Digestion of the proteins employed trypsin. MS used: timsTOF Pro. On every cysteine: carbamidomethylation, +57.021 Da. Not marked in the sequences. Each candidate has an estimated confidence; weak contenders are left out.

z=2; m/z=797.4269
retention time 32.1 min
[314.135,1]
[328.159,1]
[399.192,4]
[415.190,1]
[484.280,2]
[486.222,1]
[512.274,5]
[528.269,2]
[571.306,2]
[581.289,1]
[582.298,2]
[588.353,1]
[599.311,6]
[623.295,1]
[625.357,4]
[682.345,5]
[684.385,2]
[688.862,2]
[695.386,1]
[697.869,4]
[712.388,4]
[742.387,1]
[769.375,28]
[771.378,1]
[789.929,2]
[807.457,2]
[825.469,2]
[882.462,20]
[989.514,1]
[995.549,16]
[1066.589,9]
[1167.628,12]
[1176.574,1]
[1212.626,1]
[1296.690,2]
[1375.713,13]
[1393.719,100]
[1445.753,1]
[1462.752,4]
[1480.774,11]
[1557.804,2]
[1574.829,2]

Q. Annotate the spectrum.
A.
- internal SPE, 314.14
- internal PETA, 399.19
- internal PETAL, 512.27
- b(5)+, 528.27
- b(6)-H2O+, 581.29
- b(6)+, 599.31
- internal PETALI, 625.36
- y(6)+, 682.35
- y(13)-NH3++, 688.86
- b(7)+, 712.39
- y(7)+, 769.38
- b(8)-H2O+, 807.46
- b(8)+, 825.47
- y(8)+, 882.46
- y(9)+, 995.55
- y(10)+, 1066.59
- y(11)+, 1167.63
- y(12)+, 1296.69
- y(13)-H2O+, 1375.71
- y(13)+, 1393.72
- y(14)-H2O+, 1462.75
- y(14)+, 1480.77

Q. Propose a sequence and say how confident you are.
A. ISPETALISYTEAAK
Match confidence: confident

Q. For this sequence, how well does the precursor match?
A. Expected m/z 797.4222; deviation +6.0 ppm.